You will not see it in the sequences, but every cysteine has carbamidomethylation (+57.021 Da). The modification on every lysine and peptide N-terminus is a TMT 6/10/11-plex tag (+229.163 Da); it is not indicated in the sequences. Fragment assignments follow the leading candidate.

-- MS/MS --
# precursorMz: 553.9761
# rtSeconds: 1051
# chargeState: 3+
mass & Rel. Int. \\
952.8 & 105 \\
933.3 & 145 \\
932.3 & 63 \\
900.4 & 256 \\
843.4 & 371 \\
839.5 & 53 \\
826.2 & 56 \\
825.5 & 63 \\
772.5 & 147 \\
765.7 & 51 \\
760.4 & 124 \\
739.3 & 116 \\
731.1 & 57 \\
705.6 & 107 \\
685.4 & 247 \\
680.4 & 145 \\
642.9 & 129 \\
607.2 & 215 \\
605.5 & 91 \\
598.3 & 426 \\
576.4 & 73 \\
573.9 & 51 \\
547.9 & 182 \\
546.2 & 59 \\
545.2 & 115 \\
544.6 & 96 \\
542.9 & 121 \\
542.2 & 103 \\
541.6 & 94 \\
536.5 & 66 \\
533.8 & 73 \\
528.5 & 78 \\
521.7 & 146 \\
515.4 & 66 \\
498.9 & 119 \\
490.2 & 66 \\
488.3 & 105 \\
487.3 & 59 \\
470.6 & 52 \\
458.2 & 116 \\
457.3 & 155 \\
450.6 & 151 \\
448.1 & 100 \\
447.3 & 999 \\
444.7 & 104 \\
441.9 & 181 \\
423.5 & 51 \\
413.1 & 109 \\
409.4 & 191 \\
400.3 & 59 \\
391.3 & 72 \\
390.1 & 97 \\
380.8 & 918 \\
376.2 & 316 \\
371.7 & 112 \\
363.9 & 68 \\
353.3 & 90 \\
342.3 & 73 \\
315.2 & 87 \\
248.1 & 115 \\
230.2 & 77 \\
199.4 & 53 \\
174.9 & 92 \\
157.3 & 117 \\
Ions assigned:
m/z 376.2: y1+ +K
m/z 447.3: y2+ +A
m/z 576.4: y3+ +E
m/z 760.4: y5+ +PS
m/z 380.8: y5++
m/z 409.4: y6++ +G
m/z 444.7: y7++ +A
m/z 488.3: y8++ +S
m/z 457.3: b2+ +NI
m/z 685.4: b4+ +PM
m/z 772.5: b5+ +S
m/z 843.4: b6+ +A
m/z 900.4: b7+ +G
m/z 450.6: b7++
m/z 542.9: b9++ +PS
m/z 607.2: b10++ +E
m/z 642.9: b11++ +A
m/z 400.3: y6-H2O++
m/z 825.5: b6-H2O+
m/z 441.9: b7-H2O++
m/z 533.8: b9-H2O++
m/z 598.3: b10-H2O++
Top hit: NIPMSAGPSEAK (prob. 0.99)
Theoretical neutral mass: 1658.9067 Da
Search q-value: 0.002
From protein: Phosphatidylinositol 3,4,5-trisphosphate 5-phosphatase 1 (Inpp5d, Q9ES52)
Protein's organism: Mus musculus
Precursor neutral mass: 1658.906 Da
Stretches of unproven order: N1-I2, P3-M4, P8-S9

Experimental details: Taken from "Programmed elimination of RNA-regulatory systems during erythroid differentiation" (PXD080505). Species in the dataset: Homo sapiens and Mus musculus. Recorded for this sample: material: sorted blood reticulocytes; method: TMT multiplexed, SPS-MS3 with FAIMS; fraction: BPRP fraction 06. The digesting enzyme was trypsin. How were the ions fragmented? By CID. Expect fragment mass errors of up to 0.5 m/z.